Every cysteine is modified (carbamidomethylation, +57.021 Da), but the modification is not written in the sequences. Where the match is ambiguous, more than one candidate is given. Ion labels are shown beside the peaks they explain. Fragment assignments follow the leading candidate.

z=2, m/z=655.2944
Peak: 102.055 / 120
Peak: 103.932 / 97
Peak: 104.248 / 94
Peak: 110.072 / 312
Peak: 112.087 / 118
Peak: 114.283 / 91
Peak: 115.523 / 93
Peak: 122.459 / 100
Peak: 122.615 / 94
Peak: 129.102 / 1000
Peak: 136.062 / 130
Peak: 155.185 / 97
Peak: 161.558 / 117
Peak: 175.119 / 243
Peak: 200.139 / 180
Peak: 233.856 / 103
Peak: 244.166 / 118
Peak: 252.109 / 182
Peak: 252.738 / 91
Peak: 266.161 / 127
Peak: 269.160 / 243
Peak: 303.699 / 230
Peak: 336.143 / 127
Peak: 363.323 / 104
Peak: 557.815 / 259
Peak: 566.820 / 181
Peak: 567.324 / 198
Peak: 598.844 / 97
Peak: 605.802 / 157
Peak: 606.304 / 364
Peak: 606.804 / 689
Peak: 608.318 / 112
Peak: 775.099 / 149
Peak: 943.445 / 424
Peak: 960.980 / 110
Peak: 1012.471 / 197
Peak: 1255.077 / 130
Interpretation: unassigned

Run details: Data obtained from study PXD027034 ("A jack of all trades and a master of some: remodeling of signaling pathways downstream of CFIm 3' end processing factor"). The biological source of the sample is Homo sapiens. Experimental condition: material: cultured cells (cell line). The measurements were made on Q Exactive HF.